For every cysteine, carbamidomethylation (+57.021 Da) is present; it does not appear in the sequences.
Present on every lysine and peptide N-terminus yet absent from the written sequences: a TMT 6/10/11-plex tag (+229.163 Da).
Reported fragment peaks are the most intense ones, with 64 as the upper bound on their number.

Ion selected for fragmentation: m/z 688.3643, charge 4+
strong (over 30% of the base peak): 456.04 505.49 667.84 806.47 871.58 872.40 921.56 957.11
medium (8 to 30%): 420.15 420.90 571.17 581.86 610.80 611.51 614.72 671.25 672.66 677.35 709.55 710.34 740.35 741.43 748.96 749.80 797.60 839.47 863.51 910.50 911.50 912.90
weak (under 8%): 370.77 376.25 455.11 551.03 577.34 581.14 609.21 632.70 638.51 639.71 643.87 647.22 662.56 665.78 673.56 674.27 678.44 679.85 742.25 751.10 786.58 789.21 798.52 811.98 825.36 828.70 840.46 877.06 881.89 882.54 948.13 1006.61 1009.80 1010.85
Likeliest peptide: SFIYVAVMNYLPTLEFSHPHR
Est. probability: 99%
Molecular formula: C127[13C]4H193N30[15N]O32S | Precursor mass error: +1.0 ppm | Share of listed intensity explained: 39% | Backbone bonds with an ion: 8 of 20 | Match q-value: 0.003 | Protein match: 5'-3' exonuclease PLD3 (PLD3, Q8IV08) | Observed mass: 2749.428 Da | Order taken from the database: S1-I3, M8-N9, P12-R21
Peak labels:
ion	m/z
y10(2+)	610.80
y11(2+)	667.84
y12(2+)	748.96
y14(2+)	871.58
y17(3+)	671.25
b3	577.34
b4	740.35
b5	839.47
b6	910.50
b6(2+)	456.04
b7(2+)	505.49
b10(2+)	709.55
b4 iso1	741.43
b6 iso1	911.50

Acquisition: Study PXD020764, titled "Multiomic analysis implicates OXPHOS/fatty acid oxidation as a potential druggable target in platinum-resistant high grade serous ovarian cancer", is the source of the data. Source species: Homo sapiens. Sample conditions: material: cells; health: high grade serous ovarian cancer; extract: acetyl-lysine peptide enrichment (acetylome); multiplexed conditions: cell line pairs (platinum-sensitive and resistant), carboplatin 8 h, 24 h or vehicle, plus bridge channel. Digested with trypsin. Data were collected with CID fragmentation on Orbitrap Fusion. Fragment m/z values are accurate only to about 0.5.